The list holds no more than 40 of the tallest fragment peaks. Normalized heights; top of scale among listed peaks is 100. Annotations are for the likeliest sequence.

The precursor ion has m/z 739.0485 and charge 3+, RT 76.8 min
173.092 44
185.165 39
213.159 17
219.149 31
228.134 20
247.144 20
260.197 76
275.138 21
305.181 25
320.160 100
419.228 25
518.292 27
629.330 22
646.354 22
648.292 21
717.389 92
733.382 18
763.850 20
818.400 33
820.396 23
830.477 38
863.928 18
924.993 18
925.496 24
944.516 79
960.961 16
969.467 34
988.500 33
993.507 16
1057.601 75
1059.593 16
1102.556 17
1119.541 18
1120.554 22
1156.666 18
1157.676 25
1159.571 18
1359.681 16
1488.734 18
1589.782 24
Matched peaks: y2 +IK = 260.20, y16++ = 924.99, y17++ +H = 993.51, b13-NH3++ = 763.85, b14-NH3++ = 820.40, b17-H2O++ = 969.47, prec-NH3+++ = 733.38, y16++ isotope = 925.50
Rank 1: QTHTESIAEFRENILADIK
How sure: 0.60
Alternatives: none in contention
Looks chimeric with: TAFVLNIAQNVGTK/2 at m/z 738.41, with b2 = 173.09, y3 = 305.18, b3 = 320.16, b4 = 419.23, y5 = 518.29, b6 = 646.35, y7 = 717.39, b8 = 830.48, y9 = 944.52, y10 = 1057.60, y11 = 1156.67

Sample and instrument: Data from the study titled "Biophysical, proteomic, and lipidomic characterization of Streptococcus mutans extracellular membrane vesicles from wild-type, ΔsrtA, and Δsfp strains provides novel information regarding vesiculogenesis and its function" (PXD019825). Organism of origin: Streptococcus mutans serotype C. Conditions of this sample: material: cytoplasmic membrane; medium: Terleckyj defined medium; genotype: wild type. Proteins were proteolysed with trypsin. The instrument was Q Exactive HF.